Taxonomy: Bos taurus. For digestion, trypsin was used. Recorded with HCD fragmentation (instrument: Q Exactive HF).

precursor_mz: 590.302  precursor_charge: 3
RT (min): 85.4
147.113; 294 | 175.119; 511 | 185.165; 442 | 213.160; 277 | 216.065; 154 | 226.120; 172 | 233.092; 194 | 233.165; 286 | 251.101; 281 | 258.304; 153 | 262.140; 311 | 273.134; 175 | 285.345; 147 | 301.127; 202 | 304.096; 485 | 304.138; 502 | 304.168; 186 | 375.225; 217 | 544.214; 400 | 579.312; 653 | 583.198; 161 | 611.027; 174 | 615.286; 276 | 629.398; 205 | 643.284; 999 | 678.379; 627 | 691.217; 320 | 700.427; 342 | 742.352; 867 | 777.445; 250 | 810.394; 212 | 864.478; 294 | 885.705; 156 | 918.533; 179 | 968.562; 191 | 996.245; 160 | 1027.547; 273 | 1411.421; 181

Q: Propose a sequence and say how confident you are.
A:
1. HYAGDVVYSVVGFIDK (99%)

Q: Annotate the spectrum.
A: 643.284 is b(6) | 742.352 is b(7) | 579.312 is y(5) | 678.379 is y(6) | 544.214 is b(5) | 262.140 is y(2) | 864.478 is y(8) | 147.113 is y(1) | 251.101 is internal YS | 615.286 is a(6) | 1027.547 is y(9) | 777.445 is y(7) | 375.225 is y(3) | 301.127 is b(2) | 233.092 is internal YS-H2O | 273.134 is a(2)

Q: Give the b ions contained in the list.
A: b2, b5, b6 and b7.

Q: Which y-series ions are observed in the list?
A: y1, y2, y3, y5, y6, y7, y8 and y9.